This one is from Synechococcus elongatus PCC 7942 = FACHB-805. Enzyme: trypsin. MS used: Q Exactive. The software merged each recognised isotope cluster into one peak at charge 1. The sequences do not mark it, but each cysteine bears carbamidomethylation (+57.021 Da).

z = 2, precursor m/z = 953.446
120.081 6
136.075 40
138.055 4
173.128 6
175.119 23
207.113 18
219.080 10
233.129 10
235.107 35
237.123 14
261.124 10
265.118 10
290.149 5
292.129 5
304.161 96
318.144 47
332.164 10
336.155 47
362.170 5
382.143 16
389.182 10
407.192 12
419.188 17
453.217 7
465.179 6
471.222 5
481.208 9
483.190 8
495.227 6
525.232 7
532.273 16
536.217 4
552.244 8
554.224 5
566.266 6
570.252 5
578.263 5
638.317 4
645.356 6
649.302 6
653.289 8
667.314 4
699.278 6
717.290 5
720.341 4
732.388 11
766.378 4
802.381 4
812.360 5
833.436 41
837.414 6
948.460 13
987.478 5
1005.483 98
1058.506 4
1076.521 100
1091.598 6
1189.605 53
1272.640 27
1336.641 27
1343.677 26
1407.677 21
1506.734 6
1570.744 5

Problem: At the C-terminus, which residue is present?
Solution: Arginine (R)

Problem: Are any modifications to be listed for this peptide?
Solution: Yep: oxidation on M6.

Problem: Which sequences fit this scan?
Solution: YATYAM(ox)LAGDTSILDER, 0.99

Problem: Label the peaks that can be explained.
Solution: 175.119 = y1; 304.161 = y2; 419.188 = y3; 532.273 = y4; 645.356 = y5; 732.388 = y6; 833.436 = y7; 948.460 = y8; 1005.483 = y9; 1076.521 = y10; 1189.605 = y11; 1336.641 = y12; 1407.677 = y13; 1570.744 = y14; 235.107 = b2; 336.155 = b3; 570.252 = b5; 717.290 = b6; 987.478 = y9-H2O; 1058.506 = y10-H2O; 1272.640 = y12-CH4SO; 1343.677 = y13-CH4SO; 1506.734 = y14-CH4SO; 318.144 = b3-H2O; 481.208 = b4-H2O; 552.244 = b5-H2O; 653.289 = b6-CH4SO; 699.278 = b6-H2O; 766.378 = b7-CH4SO; 812.360 = b7-H2O; 837.414 = b8-CH4SO; 207.113 = a2; 219.080 = int. AM(ox); 233.129 = int. M(ox)L-CO; 237.123 = int. TY-CO; 261.124 = int. M(ox)L; 265.118 = int. TY; 332.164 = int. AM(ox)L; 382.143 = int. YAM(ox); 389.182 = int. M(ox)LAG; 407.192 = int. ATYA; 483.190 = int. TYAM(ox); 495.227 = int. YAM(ox)L; 136.075 = imm(Y)

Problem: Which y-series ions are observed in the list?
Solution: y1, y2, y3, y4, y5, y6, y7, y8, y9, y10, y11, y12, y13 and y14.

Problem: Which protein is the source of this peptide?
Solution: Allophycocyanin beta chain (apcB, P06113, Synechococcus sp.), residues 91 to 107.